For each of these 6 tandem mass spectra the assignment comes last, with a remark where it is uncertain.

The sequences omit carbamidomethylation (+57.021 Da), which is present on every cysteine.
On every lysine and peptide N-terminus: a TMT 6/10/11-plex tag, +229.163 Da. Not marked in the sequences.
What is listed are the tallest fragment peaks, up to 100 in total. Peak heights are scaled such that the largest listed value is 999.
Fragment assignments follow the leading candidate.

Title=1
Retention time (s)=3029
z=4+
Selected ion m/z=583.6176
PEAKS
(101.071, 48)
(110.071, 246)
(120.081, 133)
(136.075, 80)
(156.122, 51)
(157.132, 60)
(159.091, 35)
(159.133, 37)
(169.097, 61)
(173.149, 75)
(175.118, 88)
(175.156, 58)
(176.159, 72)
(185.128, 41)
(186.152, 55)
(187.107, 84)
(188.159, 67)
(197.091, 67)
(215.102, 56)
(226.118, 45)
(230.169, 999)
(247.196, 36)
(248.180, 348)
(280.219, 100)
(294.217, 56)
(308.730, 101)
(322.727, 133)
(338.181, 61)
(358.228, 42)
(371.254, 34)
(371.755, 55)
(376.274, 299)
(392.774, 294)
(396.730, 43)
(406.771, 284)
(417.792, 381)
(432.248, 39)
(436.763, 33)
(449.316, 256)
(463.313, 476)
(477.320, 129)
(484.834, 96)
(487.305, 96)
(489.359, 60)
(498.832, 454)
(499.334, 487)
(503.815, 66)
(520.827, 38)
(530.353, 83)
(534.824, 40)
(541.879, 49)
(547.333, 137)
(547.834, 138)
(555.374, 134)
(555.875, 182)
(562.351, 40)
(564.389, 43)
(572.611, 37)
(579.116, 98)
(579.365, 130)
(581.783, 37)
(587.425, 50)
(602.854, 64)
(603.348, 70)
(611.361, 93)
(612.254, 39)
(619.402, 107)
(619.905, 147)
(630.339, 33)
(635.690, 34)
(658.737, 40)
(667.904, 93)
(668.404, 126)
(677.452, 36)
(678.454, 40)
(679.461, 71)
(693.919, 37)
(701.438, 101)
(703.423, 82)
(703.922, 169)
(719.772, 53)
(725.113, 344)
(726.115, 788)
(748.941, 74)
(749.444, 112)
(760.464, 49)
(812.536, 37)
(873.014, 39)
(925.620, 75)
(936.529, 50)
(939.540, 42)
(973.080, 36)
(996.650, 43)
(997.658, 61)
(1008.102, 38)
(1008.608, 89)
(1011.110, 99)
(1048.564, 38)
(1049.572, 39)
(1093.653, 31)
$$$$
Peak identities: {"101.071": "Q immonium", "226.118": "GPA internal", "230.169": "cleaved tag", "294.217": "b1^2", "322.727": "b2^2", "371.254": "b3^2", "371.755": "b3^2 isotope", "376.274": "y1", "406.771": "b4^2", "417.792": "y3^2", "436.763": "y13^4", "463.313": "b5^2", "477.320": "y2", "498.832": "b6^2", "499.334": "b6^2 isotope", "503.815": "y5^2", "547.333": "y6^2", "547.834": "y6^2 isotope", "555.374": "b7^2", "555.875": "b7^2 isotope", "579.116": "precursor-17^4", "579.365": "precursor-17^4 isotope", "587.425": "b1", "602.854": "y7-17^2", "611.361": "y7^2", "619.402": "b8^2", "619.905": "b8^2 isotope", "667.904": "y8^2", "668.404": "y8^2 isotope", "703.423": "y9^2", "703.922": "y9^2 isotope", "748.941": "b11^2", "749.444": "b11^2 isotope", "812.536": "b4", "925.620": "b5", "996.650": "b6", "997.658": "b6 isotope", "1093.653": "y6"}
Likeliest peptide: KGPALAIQSGDKTK as its M+1 isotope
Est. probability: 99%
Modifications: only the fixed ones
Formula: C93[13C]16H188N22[15N]4O28
Cleavages seen: 12 of 13

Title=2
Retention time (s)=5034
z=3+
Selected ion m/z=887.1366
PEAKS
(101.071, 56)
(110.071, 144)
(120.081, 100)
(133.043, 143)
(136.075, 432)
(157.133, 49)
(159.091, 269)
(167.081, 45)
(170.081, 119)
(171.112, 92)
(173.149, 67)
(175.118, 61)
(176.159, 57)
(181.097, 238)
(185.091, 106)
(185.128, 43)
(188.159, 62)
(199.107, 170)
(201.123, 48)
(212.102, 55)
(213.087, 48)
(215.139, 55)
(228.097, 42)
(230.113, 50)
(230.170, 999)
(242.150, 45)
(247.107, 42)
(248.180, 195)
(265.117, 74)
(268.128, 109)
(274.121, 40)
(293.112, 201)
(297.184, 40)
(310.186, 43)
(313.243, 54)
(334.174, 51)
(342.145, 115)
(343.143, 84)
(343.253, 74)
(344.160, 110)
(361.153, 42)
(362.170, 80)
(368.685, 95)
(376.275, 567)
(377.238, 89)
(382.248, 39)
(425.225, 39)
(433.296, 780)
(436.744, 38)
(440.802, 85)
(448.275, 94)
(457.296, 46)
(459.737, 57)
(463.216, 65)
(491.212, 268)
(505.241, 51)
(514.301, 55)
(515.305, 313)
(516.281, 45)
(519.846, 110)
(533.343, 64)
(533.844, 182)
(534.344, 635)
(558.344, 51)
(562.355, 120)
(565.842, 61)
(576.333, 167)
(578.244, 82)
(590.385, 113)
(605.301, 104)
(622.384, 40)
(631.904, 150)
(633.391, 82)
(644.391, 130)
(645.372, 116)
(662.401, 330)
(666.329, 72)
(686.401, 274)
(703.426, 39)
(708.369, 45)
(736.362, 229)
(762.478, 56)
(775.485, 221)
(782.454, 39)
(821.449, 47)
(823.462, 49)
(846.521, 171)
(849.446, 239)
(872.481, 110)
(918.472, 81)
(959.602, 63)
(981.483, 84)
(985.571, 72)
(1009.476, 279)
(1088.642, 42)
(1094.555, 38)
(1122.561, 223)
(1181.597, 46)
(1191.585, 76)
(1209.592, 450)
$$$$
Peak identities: {"101.071": "Q immonium", "120.081": "F immonium", "133.043": "C(cam) immonium", "136.075": "Y immonium", "157.133": "LA-28 internal", "167.081": "SP-18 internal", "171.112": "PT-28 internal", "181.097": "PT-18 internal", "185.091": "SP internal", "185.128": "LA internal", "199.107": "PT internal", "201.123": "LS internal", "212.102": "QT-18 internal", "230.113": "QT internal", "230.170": "cleaved tag", "242.150": "LQ internal", "247.107": "TY-18 internal", "265.117": "TY internal", "274.121": "CL internal", "293.112": "YE internal", "343.143": "CLS-18 internal", "344.160": "PTY-18 internal", "361.153": "CLS internal", "362.170": "PTY internal", "376.275": "y1", "377.238": "b1", "433.296": "y2", "448.275": "b2", "491.212": "PTYE internal", "534.344": "y3", "576.333": "b3", "644.391": "y4-18", "645.372": "y4-17", "662.401": "y4", "708.369": "a4", "736.362": "b4", "775.485": "y5", "821.449": "a5", "846.521": "y6", "849.446": "b5", "959.602": "y7", "981.483": "a6", "1009.476": "b6", "1088.642": "y8", "1122.561": "b7", "1181.597": "a8", "1191.585": "b8-18", "1209.592": "b8"}
Likeliest peptide: FAQCLCLSPTYELALQTGK as its M+1 isotope
Est. probability: 99%
Modifications: only the fixed ones
Formula: C113[13C]8H194N26[15N]2O34S2
Cleavages seen: 16 of 18

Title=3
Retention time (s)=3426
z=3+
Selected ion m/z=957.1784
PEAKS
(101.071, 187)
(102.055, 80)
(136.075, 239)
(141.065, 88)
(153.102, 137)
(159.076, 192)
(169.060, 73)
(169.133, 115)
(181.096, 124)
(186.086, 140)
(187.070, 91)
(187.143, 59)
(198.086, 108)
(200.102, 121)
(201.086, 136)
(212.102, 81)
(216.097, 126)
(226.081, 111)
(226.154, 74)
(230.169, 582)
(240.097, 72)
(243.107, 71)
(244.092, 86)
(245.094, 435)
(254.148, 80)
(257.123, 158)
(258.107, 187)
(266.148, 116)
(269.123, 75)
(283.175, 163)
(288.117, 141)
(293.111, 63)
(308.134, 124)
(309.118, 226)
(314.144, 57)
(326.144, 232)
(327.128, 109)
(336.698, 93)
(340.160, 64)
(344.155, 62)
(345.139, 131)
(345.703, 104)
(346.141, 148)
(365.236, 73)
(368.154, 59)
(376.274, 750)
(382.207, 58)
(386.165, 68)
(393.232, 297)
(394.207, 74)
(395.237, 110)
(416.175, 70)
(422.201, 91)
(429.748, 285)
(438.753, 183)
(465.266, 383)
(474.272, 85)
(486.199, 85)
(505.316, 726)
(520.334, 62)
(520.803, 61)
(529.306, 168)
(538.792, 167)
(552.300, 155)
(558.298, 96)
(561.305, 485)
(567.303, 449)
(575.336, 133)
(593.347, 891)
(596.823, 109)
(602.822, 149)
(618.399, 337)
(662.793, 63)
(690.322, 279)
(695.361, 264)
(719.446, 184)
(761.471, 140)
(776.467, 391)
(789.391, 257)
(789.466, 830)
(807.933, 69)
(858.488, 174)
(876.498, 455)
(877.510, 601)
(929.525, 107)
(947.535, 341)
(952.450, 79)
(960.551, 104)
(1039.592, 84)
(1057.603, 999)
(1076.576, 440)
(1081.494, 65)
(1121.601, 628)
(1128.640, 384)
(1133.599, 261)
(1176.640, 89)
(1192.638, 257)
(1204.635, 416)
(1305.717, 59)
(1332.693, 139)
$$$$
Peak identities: {"101.071": "Q immonium", "102.055": "E immonium", "376.274": "y1", "429.748": "y5-18^2", "438.753": "y5^2", "465.266": "y6-18^2", "474.272": "y6^2", "505.316": "y2", "538.792": "y7^2", "602.822": "y8^2", "618.399": "y3", "858.488": "y5-18", "876.498": "y5", "929.525": "y6-18", "947.535": "y6", "1076.576": "y7", "1204.635": "y8"}
Likeliest peptide: TRAVTCKSTAEQEAEELEK as its M+2 isotope
Est. probability: 25%

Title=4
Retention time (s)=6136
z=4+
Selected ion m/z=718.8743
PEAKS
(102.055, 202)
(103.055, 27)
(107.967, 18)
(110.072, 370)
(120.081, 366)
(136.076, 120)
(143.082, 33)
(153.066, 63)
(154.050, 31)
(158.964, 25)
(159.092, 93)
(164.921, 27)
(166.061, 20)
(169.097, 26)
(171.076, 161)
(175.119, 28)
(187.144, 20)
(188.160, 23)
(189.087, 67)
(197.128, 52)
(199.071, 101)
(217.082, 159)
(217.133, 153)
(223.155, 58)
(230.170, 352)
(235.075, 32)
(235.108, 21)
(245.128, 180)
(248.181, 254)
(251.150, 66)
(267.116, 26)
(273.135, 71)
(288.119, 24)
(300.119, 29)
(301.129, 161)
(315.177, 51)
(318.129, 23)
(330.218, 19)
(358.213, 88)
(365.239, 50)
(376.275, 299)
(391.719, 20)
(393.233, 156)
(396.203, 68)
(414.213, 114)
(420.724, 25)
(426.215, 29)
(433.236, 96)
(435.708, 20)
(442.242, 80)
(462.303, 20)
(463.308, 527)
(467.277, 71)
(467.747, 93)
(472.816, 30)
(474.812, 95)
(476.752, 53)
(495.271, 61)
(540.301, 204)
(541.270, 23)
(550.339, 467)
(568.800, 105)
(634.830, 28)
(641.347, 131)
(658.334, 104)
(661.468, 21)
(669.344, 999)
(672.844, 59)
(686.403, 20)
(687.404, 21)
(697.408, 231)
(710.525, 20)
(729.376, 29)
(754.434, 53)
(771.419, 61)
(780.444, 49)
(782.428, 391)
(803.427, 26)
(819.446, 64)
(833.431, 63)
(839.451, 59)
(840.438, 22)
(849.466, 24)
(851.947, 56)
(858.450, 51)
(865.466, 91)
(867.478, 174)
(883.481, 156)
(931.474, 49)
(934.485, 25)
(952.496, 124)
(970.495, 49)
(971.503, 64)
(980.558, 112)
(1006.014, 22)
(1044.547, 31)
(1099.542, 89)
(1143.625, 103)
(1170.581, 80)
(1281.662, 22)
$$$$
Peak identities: {"102.055": "E immonium", "110.072": "H immonium", "120.081": "F immonium", "136.076": "Y immonium", "169.097": "AP internal", "171.076": "TS-18 internal", "189.087": "TS internal", "199.071": "SE-18 internal", "217.082": "SE internal", "217.133": "PF-28 internal", "223.155": "LH-28 internal", "230.170": "cleaved tag", "235.075": "SM(+15.99) internal", "235.108": "FS internal", "245.128": "PF internal", "251.150": "LH internal", "273.135": "HY-28 internal", "288.119": "SEA internal", "300.119": "TSE-18 internal", "301.129": "HY internal", "318.129": "TSE internal", "358.213": "PFL internal", "365.239": "a1", "376.275": "y1", "393.233": "b1", "414.213": "y5-17^2", "463.308": "y2", "495.271": "PFLH internal", "540.301": "b2", "550.339": "y3", "641.347": "a3", "658.334": "PFLHY internal", "669.344": "b3", "672.844": "y9^2", "697.408": "y4", "754.434": "a4", "771.419": "PFLHYL internal", "780.444": "y5-64", "782.428": "b4", "865.466": "b5-18", "867.478": "y6-64", "883.481": "b5", "931.474": "y6", "952.496": "b6-18", "980.558": "y7-64", "1099.542": "b7", "1143.625": "y8-64", "1170.581": "b8"}
Likeliest peptide: YFEITSEAPFLHYLSM(+15.99)FSSK as its M+1 isotope
Est. probability: 99%
Modifications: oxidation on M16
Formula: C130[13C]8H201N25[15N]2O37S
Cleavages seen: 13 of 19

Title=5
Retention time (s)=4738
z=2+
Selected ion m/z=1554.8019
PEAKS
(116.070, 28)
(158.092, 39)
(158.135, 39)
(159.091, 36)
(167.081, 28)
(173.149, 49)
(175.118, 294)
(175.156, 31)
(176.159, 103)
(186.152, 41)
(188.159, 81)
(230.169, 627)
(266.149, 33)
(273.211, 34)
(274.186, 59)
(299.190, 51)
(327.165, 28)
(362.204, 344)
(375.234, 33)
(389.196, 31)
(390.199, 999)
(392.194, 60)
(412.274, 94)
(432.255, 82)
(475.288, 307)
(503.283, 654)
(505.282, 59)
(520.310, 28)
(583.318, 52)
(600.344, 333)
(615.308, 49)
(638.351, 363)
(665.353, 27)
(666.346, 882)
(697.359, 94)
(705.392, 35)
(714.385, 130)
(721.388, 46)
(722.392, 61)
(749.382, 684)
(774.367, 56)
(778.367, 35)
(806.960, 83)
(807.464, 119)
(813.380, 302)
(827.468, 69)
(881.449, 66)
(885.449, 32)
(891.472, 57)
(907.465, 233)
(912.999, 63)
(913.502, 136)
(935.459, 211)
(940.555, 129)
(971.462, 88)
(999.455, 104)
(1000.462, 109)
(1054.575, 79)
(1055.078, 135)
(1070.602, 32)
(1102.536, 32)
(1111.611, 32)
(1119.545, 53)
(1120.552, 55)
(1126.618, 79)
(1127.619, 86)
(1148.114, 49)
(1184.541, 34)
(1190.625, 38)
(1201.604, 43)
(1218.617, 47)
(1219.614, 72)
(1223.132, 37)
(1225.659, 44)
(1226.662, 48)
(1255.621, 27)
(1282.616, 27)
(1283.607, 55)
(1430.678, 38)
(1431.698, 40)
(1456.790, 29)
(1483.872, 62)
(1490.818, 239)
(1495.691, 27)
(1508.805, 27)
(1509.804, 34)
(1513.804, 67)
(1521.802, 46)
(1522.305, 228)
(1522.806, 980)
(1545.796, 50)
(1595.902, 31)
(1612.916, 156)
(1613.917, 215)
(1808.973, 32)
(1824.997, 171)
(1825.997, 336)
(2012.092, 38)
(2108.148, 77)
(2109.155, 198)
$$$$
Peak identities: {"158.092": "y1-17", "159.091": "W immonium", "175.118": "y1", "230.169": "cleaved tag", "274.186": "y2", "327.165": "PAGT internal", "362.204": "a1", "375.234": "y3", "390.199": "b1", "432.255": "y4", "475.288": "a2", "503.283": "b2", "583.318": "y6-17", "600.344": "y6", "638.351": "a3", "666.346": "b3", "697.359": "y7-17", "714.385": "y7", "749.382": "b4-64", "806.960": "y13^2", "807.464": "y13^2 isotope", "813.380": "b4", "827.468": "y8", "885.449": "PDEKGE internal", "912.999": "y15^2", "913.502": "y15^2 isotope", "935.459": "b5-64", "940.555": "y9", "971.462": "a5", "999.455": "b5", "1000.462": "b5 isotope", "1054.575": "y18^2", "1055.078": "y18^2 isotope", "1119.545": "b7-64", "1120.552": "b7-64 isotope", "1126.618": "y11", "1127.619": "y11 isotope", "1218.617": "b8-64", "1219.614": "b8-64 isotope", "1282.616": "b8", "1483.872": "y12", "1521.802": "precursor-64^2", "1522.305": "precursor-64^2 isotope", "1522.806": "precursor-64^2 2nd isotope", "1595.902": "y13-17", "1612.916": "y13", "1613.917": "y13 isotope", "1824.997": "y15", "1825.997": "y15 isotope", "2108.148": "y18", "2109.155": "y18 isotope"}
Likeliest peptide: CLYM(+15.99)WPSVPDEKGELLNPAGTVR as its M+2 isotope
Est. probability: 99%
Modifications: oxidation on M4
Formula: C133[13C]8H222N32[15N]2O40S2
Cleavages seen: 17 of 22

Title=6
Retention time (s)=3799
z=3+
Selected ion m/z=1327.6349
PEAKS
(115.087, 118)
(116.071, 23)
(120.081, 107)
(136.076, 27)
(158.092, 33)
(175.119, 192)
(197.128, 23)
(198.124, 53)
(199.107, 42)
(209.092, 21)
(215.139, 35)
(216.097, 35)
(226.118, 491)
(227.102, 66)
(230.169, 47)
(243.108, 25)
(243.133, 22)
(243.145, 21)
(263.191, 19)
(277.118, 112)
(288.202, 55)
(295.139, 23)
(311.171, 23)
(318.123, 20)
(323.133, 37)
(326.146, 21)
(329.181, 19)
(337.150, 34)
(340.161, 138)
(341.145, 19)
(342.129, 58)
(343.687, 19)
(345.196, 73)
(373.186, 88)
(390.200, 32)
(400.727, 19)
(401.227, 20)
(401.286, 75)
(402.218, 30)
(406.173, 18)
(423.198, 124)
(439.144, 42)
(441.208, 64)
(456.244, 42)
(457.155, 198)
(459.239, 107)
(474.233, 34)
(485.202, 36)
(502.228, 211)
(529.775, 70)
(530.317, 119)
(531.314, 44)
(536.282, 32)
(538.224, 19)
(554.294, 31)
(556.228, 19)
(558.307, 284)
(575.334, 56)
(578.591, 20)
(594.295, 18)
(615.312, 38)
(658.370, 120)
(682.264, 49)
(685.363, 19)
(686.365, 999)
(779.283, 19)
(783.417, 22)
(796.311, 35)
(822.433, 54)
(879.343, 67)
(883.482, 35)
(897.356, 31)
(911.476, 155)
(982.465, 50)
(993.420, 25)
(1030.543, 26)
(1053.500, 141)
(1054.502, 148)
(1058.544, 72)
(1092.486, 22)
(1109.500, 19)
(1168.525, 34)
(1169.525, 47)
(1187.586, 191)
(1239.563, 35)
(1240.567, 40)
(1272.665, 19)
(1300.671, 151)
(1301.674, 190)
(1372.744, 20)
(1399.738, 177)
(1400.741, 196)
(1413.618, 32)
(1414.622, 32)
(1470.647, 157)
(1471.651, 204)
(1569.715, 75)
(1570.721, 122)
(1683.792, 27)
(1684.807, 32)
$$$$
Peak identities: {"120.081": "F immonium", "136.076": "Y immonium", "158.092": "y1-17", "175.119": "y1", "197.128": "VP internal", "198.124": "QP-28 internal", "199.107": "PE-28 internal", "209.092": "PE-18 internal", "215.139": "TI internal", "216.097": "NT internal", "226.118": "QP internal", "227.102": "PE internal", "230.169": "cleaved tag", "243.108": "QN internal", "243.133": "EI internal", "277.118": "FE internal", "288.202": "y2", "311.171": "NTI-18 internal", "329.181": "NTI internal", "340.161": "PQN internal", "341.145": "DPQ internal", "342.129": "PED internal", "345.196": "b1", "373.186": "PQF internal", "390.200": "FEI internal", "401.286": "y3", "402.218": "b2", "441.208": "PQNT internal", "457.155": "PEDD internal", "459.239": "b3", "502.228": "PQFE internal", "554.294": "PQNTI internal", "558.307": "b4", "615.312": "PQFEI internal", "658.370": "a5", "682.264": "PEDDPQ internal", "686.365": "b5", "783.417": "b6", "822.433": "y6", "883.482": "a7", "911.476": "b7", "982.465": "y7", "1030.543": "a8", "1053.500": "y8", "1054.502": "y8 isotope", "1058.544": "b8", "1168.525": "y9", "1169.525": "y9 isotope", "1187.586": "b9", "1239.563": "y10", "1240.567": "y10 isotope", "1300.671": "b10", "1301.674": "b10 isotope", "1399.738": "b11", "1400.741": "b11 isotope", "1413.618": "y12", "1414.622": "y12 isotope", "1470.647": "y13", "1471.651": "y13 isotope", "1569.715": "y14", "1570.721": "y14 isotope"}
Likeliest peptide: DGGVQPQFEIVPEDDPQNTIVGSSADACYEELLR as its M+3 isotope
Est. probability: 95%
Modifications: only the fixed ones
Formula: C168[13C]4H266N43[15N]O62S
Cleavages seen: 22 of 33

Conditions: The biological material was derived from Mus musculus. Affinity purification of biotin-tagged PI3K p110δ from primary mouse CD4+ T cells, compared with control purifications from BirA-only mice, identifies the p110δ interactome. Purifications from unstimulated and TCR-stimulated cells were compared, and the interactome of naïve CD4+ T cells was compared with that of IL-2-expanded T cell blasts. Three independent experiments were TMT10plex-labelled and pooled. Sample conditions: material: CD4+ T cell blasts; extract: streptavidin affinity purification; mixed: p110δ-AviTag vs control pull-down, unstimulated vs TCR-stimulated. Protease: trypsin. How were the spectra acquired? On Q Exactive Plus, using HCD.